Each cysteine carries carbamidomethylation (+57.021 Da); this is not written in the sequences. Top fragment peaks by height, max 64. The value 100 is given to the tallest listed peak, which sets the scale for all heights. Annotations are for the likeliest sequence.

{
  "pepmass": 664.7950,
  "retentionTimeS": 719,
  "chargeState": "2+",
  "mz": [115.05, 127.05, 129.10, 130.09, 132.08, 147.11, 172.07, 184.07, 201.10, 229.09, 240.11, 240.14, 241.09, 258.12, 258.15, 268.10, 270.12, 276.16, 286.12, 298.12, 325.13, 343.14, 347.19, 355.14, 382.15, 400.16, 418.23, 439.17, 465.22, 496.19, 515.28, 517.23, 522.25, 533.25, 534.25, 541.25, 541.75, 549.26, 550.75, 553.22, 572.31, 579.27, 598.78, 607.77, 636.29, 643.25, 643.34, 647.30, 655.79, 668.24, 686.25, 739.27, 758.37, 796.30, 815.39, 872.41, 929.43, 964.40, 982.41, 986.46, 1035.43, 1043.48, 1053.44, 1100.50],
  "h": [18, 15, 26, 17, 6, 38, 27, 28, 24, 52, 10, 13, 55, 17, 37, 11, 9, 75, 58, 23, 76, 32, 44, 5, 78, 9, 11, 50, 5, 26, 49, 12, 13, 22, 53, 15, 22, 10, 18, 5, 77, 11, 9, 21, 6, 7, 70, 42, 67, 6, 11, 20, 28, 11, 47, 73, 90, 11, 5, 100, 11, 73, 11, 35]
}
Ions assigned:
ion	m/z
y1	147.11
y2	276.16
y3	347.19
y4	418.23
y5	515.28
y6	572.31
y7	643.34
y8	758.37
y9	815.39
y10	872.41
y11	929.43
y11 2+	465.22
y12	986.46
y13	1043.48
y13 2+	522.25
y14	1100.50
y14 2+	550.75
y15 2+	579.27
y16 2+	607.77
y17 2+	636.29
b2	115.05
b3	172.07
b4	229.09
b5	286.12
b6	343.14
b7	400.16
b11	686.25
b15	982.41
b16	1053.44
y1-H2O	129.10
y1-NH3	130.09
y2-H2O	258.15
y14-H2O 2+	541.75
y16-H2O 2+	598.78
b5-H2O	268.10
b6-H2O	325.13
b7-H2O	382.15
b8-H2O	439.17
b9-H2O	496.19
b10-H2O	553.22
b11-H2O	668.24
b12-H2O	739.27
b13-H2O	796.30
b15-H2O	964.40
b16-H2O	1035.43
a4	201.10
a5	258.12
prec-H2O 2+	655.79
internal PAA	240.14
Possible peptides:
1) GGGGGGGGGGDAGPAAEK (prob. 99%)
Protein match: Alpha-1,2-mannosyltransferase ALG9 (Alg9, Q8VDI9); Residues: 12-29; Protein's organism: Mus musculus

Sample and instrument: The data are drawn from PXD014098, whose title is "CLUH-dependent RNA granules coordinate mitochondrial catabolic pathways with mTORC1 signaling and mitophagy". Sample origin: Mus musculus. Sample conditions: material: primary hepatocytes; genotype: liver-specific Cluh knockout. Digestion was done with trypsin. Fragment spectra were generated by HCD and measured on Q Exactive.